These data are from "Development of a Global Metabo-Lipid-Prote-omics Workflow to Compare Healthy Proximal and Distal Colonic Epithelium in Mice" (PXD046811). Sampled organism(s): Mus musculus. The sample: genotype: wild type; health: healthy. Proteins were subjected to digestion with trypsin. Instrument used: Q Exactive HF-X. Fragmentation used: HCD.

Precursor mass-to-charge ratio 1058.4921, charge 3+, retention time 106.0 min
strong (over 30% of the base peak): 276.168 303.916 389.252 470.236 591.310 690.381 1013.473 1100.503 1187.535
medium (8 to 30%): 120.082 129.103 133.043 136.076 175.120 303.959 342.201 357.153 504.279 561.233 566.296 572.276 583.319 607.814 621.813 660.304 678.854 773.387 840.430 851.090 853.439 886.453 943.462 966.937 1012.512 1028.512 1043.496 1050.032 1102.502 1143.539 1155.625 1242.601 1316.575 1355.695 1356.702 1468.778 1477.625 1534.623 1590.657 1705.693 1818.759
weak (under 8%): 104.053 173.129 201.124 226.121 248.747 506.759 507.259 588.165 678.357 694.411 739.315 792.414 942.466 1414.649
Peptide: NNQLIKDGEMVLLDGGC[Carbamidomethyl]ESSC[Carbamidomethyl]YVSDITR
Match confidence: very strong, 99%
PTMs: carbamidomethylation on C17 and carbamidomethylation on C21
Elemental formula: C130H213N37O49S3
Monoisotopic mass: 3172.4475 Da
Precursor error: +2.2 ppm
Explained intensity: 69%
Backbone bonds with an ion: 20 of 27
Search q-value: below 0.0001
Source protein: Xaa-Pro aminopeptidase 3 (Xpnpep3, B7ZMP1)
Protein positions: 318-345
Organism: Mus musculus
Measured neutral mass: 3172.454 Da
Interpreted peaks: {"y5": 591.310, "y10": 1187.535, "y6": 690.381, "y2": 276.168, "y9": 1100.503, "y8": 1013.473, "b4": 470.236, "y3": 389.252, "y11": 1316.575, "b11": 1242.601, "b5": 583.319, "b10++": 572.276, "b9": 1012.512, "y1": 175.120, "y7": 853.439, "b3": 357.153, "b10": 1143.539, "b11++": 621.813, "y4": 504.279, "y15": 1705.693, "y14": 1590.657, "b12 M+1": 1356.702, "b5-NH3": 566.296, "internal-LLD": 342.201, "b12++ M+1": 678.854, "immonium Y": 136.076, "b12": 1355.695, "b16-H2O++": 840.430, "y16": 1818.759, "immonium C(cam)": 133.043, "b13": 1468.778, "b9++ M+1": 507.259, "b14++": 792.414, "b9++": 506.759, "b12++": 678.357, "immonium M": 104.053}